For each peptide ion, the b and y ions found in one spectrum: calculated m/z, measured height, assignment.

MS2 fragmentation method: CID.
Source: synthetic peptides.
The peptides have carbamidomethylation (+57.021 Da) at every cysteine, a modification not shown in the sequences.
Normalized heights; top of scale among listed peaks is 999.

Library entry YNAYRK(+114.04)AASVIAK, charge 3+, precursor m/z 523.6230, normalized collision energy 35
218.150 10 y2
278.114 130 b2
331.234 20 y3
349.151 40 b3
430.302 10 y4
455.730 30 b6^2+
491.249 80 b7^2+
512.214 110 b4
517.334 50 y5
529.327 60 y9^2+
570.283 10 b9^2+
588.372 130 y6
610.859 190 y10^2+
646.378 999 y11^2+
659.409 50 y7
668.315 10 b5
676.359 20 b11^2+
703.399 180 y12^2+
711.878 20 b12^2+

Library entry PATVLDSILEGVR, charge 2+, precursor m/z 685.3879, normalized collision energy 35
270.145 110 b3
274.187 20 y2
331.209 230 y3
369.213 160 b4
460.251 300 y4
482.297 180 b5
550.819 90 y10^2+
573.336 460 y5
597.324 290 b6
601.343 20 y11^2+
773.452 500 y7
797.440 80 b8
888.479 999 y8
910.524 110 b9
1001.563 909 y9
1039.567 130 b10
1096.589 30 b11
1100.631 210 y10
1195.657 90 b12
1201.679 320 y11
1272.716 40 y12

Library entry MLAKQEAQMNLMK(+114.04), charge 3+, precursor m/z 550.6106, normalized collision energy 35
245.132 90 b2
261.156 280 y1
316.169 20 b3
375.685 100 y5^2+
386.705 90 b7^2+
392.196 170 y2
439.715 30 y6^2+
444.264 20 b4
450.734 130 b8^2+
475.233 20 y7^2+
505.280 70 y3
516.254 120 b9^2+
539.755 150 y8^2+
572.323 350 b5
573.276 340 b10^2+
603.784 20 y9^2+
619.323 80 y4
629.818 320 b11^2+
667.831 40 y10^2+
695.338 999 b12^2+
701.365 50 b6
703.350 659 y11^2+
750.364 110 y5
759.892 210 y12^2+
772.402 50 b7
878.422 30 y6
900.461 30 b8

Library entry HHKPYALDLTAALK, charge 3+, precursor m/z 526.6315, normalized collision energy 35
201.639 40 y4^2+
202.114 30 b3^2+
250.640 10 b4^2+
260.197 80 y2
275.125 300 b2
308.705 10 y6^2+
331.234 70 y3
332.172 220 b5^2+
366.219 20 y7^2+
367.690 509 b6^2+
402.271 170 y4
403.220 100 b3
422.761 40 y8^2+
424.232 819 b7^2+
458.279 80 y9^2+
481.746 819 b8^2+
500.273 210 b4
503.319 440 y5
538.288 110 b9^2+
539.811 40 y10^2+
588.812 270 b10^2+
616.403 589 y6
624.330 270 b11^2+
652.385 569 y12^2+
659.849 749 b12^2+
663.336 90 b5
716.391 410 b13^2+
720.914 709 y13^2+
731.430 999 y7
734.373 150 b6
844.514 390 y8
847.457 40 b7
915.551 190 y9
962.484 20 b8
1078.614 30 y10
1175.667 210 y11
1176.616 170 b10